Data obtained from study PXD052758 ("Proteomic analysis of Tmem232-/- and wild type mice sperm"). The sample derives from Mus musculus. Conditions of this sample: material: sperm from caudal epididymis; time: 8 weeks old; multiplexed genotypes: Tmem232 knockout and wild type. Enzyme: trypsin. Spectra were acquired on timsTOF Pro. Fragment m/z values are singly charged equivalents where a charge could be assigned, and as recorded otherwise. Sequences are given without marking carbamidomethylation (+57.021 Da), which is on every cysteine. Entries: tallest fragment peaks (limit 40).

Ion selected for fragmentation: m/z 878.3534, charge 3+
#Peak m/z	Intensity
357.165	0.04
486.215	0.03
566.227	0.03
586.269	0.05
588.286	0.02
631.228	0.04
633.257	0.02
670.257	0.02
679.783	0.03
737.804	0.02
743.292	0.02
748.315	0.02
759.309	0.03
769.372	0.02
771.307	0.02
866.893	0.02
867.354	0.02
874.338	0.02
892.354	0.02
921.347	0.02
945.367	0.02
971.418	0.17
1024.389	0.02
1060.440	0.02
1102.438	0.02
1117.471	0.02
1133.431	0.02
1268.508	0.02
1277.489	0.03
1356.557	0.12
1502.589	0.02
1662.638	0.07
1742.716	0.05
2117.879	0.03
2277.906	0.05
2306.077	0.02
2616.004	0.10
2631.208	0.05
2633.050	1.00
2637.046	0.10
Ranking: {"CPVCSKCPQCPQCPQCPGCPR": "highly likely, 90%"}
Mods: only the fixed ones
Molecular formula: C102H165N35O33S7
Monoisotopic mass: 2632.0354 Da
Mass error: +1.1 ppm
Bonds covered: 7 of 20
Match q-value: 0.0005
Protein: CRS4C-6 (AY761185, Q5ERI8)
Position in protein: 68-88
Organism: Mus musculus
Stretches of unproven order: C1-V3, C4-C7, P8-Q9, P11-Q12, P14-C16, P17-R21
Annotated peaks:
586.269	y5
971.418	y8
486.215	y8 2+
566.227	y9 2+
1356.557	y11
357.165	b3
892.354	b7
1117.471	b9
1277.489	b10
1502.589	b12
1662.638	b13
1024.389	b16 2+
874.338	b7-H2O
743.292	b12-NH3 2+
2633.050	precursor